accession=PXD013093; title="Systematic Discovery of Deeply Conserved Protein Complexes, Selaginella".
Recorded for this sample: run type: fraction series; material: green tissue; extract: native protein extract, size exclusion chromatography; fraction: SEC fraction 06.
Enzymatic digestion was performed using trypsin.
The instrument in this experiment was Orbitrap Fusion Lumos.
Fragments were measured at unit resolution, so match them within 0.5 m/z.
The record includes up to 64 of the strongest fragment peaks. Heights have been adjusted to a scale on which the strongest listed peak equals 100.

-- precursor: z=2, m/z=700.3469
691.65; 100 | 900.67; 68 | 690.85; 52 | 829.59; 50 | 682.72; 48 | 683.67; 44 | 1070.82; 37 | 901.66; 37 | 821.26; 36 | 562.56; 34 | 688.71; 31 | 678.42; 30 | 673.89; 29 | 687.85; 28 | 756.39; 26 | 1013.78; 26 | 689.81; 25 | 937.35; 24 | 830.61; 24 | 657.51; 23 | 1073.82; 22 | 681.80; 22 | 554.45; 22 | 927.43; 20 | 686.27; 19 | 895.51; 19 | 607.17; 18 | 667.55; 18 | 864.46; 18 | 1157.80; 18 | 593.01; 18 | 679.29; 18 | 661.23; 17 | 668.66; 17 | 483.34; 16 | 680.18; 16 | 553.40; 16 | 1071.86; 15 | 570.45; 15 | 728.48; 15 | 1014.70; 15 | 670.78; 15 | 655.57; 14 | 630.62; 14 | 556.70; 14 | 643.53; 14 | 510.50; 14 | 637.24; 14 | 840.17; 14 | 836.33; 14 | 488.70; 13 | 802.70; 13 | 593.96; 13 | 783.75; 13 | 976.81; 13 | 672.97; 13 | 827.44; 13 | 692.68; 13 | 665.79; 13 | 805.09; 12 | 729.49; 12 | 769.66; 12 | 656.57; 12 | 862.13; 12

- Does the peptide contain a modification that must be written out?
  No modification to report.

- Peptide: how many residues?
  Peptide length = 14 residues.

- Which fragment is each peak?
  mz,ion
483.34,b6-NH3+
510.50,y4+
554.45,b7-NH3+
657.51,y5+
691.65,p-H2O++
728.48,y6+
829.59,y7+
830.61,y7+ M+1
900.67,y8+
901.66,y8+ M+1
1013.78,y9+
1014.70,y9+ M+1
1070.82,y10+
1071.86,y10+ M+1
1157.80,y11+

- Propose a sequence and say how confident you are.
  AGNSGLATAFFTDK
Confidence in the match: 99%

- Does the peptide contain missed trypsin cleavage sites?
  None were missed.

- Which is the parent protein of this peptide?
  RNA helicase (SELMODRAFT_267628, D8RQ73), residues 502 to 515 (not unique: other genes encoding it, 1).